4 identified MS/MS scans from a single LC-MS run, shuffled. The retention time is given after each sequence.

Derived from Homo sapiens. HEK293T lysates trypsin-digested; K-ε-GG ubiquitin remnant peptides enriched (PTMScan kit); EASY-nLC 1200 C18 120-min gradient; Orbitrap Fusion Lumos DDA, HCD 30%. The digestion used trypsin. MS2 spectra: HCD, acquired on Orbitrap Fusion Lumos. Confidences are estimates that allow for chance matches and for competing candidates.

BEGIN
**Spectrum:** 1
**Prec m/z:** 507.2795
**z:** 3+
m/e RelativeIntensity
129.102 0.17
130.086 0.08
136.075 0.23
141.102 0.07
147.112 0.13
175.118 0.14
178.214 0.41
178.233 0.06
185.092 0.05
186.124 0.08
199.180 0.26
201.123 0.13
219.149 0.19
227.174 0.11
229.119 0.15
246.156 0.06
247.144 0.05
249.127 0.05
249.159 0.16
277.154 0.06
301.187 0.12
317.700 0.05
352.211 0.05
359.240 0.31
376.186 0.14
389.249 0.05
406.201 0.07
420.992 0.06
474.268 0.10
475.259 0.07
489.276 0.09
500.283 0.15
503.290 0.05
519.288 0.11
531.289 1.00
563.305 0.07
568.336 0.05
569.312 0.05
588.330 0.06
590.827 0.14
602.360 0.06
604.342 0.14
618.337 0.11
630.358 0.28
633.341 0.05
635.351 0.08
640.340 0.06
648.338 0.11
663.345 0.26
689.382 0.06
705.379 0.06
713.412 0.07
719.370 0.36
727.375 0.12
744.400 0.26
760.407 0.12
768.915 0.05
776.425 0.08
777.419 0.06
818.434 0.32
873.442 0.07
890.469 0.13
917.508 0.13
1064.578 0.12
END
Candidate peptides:
1. SGLK(gg)YINVGDLAR: confident, 99%
Matched peaks: 175.118 y1 | 246.156 y2 | 359.240 y3 | 474.268 y4 | 531.289 y5 | 630.358 y6 | 744.400 y7 | 500.283 b4 | 663.345 b5 | 776.425 b6 | 890.469 b7 | 727.375 y7-NH3 | 873.442 b7-NH3 | 635.351 a5 | 136.075 immonium Y
RT: 65.9 min

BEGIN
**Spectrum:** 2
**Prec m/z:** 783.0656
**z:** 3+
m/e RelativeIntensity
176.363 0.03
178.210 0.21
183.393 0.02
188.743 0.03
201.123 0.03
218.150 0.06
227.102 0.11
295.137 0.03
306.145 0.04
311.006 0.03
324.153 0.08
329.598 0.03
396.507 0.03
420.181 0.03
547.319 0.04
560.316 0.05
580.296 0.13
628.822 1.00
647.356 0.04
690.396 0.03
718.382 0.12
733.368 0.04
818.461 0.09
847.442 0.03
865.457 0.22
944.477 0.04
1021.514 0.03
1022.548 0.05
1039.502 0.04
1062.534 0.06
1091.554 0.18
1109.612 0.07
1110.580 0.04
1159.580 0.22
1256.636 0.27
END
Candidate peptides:
1. FGK(gg)LSAFPEPPEDGTLLSEAK: confident, 99%
Matched peaks: 218.150 y2 | 818.461 y8 | 1062.534 y10 | 1159.580 y11 | 580.296 y11²⁺ | 1256.636 y12 | 628.822 y12²⁺ | 560.316 b4 | 647.356 b5 | 718.382 b6 | 865.457 b7 | 1091.554 b9 | 201.123 y2-NH3 | 847.442 b7-H2O | 690.396 a6 | 227.102 internal PE | 306.145 internal SAF | 324.153 internal PEP
RT: 78.7 min

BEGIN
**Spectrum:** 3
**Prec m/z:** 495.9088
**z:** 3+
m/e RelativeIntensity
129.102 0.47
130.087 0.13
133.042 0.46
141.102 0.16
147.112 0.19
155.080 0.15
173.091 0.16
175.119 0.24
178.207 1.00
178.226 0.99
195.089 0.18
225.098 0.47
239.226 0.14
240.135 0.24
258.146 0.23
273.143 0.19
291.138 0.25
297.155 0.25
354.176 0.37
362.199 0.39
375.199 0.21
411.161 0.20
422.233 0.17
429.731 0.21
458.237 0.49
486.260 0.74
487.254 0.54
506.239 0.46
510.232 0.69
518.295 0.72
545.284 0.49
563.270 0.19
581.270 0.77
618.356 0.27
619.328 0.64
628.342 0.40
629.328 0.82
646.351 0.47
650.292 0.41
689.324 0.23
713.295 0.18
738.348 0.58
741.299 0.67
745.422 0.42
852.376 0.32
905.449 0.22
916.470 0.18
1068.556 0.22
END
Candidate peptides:
1. SHEGVAC(cam)VQK(gg)EK: confident, 99%
Matched peaks: 147.112 y1 | 518.295 y3 | 646.351 y4 | 745.422 y5 | 905.449 y6 | 225.098 b2 | 411.161 b4 | 510.232 b5 | 581.270 b6 | 291.138 b6²⁺ | 741.299 b7 | 129.102 y1-H2O | 130.087 y1-NH3 | 258.146 y2-H2O | 628.342 y4-H2O | 629.328 y4-NH3 | 133.042 immonium C(cam)
RT: 31.5 min

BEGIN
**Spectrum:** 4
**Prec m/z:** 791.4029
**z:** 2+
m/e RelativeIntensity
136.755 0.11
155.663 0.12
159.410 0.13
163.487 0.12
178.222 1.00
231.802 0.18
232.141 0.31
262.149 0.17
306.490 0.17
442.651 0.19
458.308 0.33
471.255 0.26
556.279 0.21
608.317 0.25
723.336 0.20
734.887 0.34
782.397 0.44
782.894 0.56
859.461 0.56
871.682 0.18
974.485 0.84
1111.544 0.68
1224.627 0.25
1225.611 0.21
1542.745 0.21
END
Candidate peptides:
1. K(gg)DLHDANTDLIGR: confident, 99%
Matched peaks: 232.141 y2 | 458.308 y4 | 859.461 y8 | 974.485 y9 | 1111.544 y10 | 556.279 y10²⁺ | 1224.627 y11 | 471.255 b3 | 608.317 b4 | 723.336 b5 | 782.397 precursor-H2O²⁺ | 782.894 precursor-NH3²⁺
RT: 47.1 min